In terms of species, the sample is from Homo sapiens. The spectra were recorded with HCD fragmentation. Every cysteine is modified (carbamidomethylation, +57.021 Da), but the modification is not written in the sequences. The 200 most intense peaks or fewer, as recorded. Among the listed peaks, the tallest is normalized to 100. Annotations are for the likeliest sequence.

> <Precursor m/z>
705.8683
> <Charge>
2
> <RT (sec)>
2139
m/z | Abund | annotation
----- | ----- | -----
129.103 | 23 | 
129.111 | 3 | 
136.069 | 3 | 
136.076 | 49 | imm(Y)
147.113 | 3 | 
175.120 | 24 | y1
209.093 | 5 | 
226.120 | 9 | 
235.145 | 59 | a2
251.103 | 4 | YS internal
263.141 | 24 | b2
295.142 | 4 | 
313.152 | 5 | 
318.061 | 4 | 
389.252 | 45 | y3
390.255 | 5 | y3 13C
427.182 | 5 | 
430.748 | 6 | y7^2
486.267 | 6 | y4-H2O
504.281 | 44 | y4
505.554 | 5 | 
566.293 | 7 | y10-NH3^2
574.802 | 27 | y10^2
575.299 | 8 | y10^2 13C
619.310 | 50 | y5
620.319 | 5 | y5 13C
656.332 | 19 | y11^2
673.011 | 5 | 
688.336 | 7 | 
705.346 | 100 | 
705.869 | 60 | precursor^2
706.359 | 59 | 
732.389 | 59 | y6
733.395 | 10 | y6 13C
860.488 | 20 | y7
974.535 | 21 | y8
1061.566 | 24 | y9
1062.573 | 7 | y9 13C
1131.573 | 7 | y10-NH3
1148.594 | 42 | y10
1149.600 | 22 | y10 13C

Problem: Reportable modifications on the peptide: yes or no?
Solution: Modifications to report: none.

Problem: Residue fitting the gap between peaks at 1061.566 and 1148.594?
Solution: The gap comes to 87.028. The residue that fits is serine (S), residue mass 87.032.

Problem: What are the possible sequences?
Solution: VYSSNKIDDTIR
Conf.: very high, 99%
Could also be: none found

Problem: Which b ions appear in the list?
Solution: b2.

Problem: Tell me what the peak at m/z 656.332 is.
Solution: That peak, m/z 656.332, is y11^2: the last 11 residues (YSSNKIDDTIR), charge 2+.